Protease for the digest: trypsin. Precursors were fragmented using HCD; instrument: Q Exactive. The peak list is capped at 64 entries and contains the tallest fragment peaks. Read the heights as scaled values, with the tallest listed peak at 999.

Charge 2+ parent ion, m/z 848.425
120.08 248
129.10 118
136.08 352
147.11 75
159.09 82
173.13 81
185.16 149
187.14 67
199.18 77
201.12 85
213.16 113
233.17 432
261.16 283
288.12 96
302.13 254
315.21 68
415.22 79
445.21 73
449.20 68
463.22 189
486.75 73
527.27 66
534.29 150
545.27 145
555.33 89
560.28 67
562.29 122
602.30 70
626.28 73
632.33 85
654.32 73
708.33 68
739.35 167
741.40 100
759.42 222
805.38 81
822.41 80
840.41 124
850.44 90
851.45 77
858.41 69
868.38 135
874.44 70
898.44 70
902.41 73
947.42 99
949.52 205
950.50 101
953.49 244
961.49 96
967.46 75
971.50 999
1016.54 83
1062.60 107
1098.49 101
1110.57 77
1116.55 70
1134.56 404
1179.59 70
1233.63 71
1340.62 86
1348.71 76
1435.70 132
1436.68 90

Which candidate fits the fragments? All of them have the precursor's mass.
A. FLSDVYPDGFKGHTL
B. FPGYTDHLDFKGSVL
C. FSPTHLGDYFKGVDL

FLSDVYPDGFKGHTL, choice A.

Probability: 99%
Matched peaks: 120.08 -> imm. F, 136.08 -> imm. Y, 173.13 -> internal-LS-CO, 201.12 -> internal-LS, 233.17 -> a2, 261.16 -> b2, 302.13 -> internal-SDV, 415.22 -> internal-LSDV, 445.21 -> b4-H2O, 463.22 -> b4, 534.29 -> a5, 545.27 -> internal-PDGFK, 555.33 -> y5, 562.29 -> b5, 602.30 -> internal-PDGFKG, 741.40 -> y7-H2O, 759.42 -> y7, 822.41 -> b7, 874.44 -> y8, 953.49 -> y9-H2O, 971.50 -> y9, 1116.55 -> y10-H2O, 1134.56 -> y10, 1233.63 -> y11, 1435.70 -> y13